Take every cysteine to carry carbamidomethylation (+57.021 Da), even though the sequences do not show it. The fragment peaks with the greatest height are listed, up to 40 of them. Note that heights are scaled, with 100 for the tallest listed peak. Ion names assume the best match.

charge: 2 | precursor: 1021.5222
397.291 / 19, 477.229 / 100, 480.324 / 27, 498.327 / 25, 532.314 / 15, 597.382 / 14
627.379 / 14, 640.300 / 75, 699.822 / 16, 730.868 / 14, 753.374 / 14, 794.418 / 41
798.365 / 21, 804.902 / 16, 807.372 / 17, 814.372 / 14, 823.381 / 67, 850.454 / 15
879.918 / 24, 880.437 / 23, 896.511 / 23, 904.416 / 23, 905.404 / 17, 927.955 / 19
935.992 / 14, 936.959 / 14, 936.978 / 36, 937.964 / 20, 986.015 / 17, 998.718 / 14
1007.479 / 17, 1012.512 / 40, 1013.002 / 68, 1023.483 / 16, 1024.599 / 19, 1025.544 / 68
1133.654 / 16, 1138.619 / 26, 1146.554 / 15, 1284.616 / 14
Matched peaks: none made
Peptide candidates: no reliable match
Precursor neutral mass: 2041.030 Da

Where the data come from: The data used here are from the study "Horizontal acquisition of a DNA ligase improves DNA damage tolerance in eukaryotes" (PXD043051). The sample comes from Adineta vaga. Protease for the digest: trypsin. Instrument | timsTOF Pro.